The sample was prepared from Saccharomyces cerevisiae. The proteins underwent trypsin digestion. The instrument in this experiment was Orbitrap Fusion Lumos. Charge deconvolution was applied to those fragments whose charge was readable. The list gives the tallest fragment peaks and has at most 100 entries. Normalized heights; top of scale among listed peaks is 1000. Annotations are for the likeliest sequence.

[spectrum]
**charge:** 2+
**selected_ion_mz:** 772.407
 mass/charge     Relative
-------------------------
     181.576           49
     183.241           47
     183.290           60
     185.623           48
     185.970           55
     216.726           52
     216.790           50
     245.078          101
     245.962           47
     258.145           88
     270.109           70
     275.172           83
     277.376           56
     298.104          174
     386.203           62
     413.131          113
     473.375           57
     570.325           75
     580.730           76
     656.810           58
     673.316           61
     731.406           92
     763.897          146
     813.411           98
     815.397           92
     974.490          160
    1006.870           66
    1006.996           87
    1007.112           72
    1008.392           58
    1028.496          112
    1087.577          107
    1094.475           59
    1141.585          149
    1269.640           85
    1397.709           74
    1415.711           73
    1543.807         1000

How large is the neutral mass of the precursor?
Using (m/z − 1.00728) × 2, the mass is 1542.799 Da.

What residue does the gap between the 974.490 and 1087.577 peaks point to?
It works out to 113.087, which fits leucine or isoleucine (L/I) (residue mass 113.084).

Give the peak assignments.
- prec, 1543.807
- y8, 974.490
- b10, 1141.585
- prec-NH3^2+, 763.897
- b9, 1028.496
- y9, 1087.577
- b7, 813.411
- y6, 731.406
- y2-NH3, 258.145
- b11, 1269.640
- y2, 275.172
- b5, 570.325
- b12, 1397.709
- y12, 1415.711
- y3-NH3, 386.203

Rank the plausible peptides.
KAQELQDSQLQQK
Confidence in the match: near certain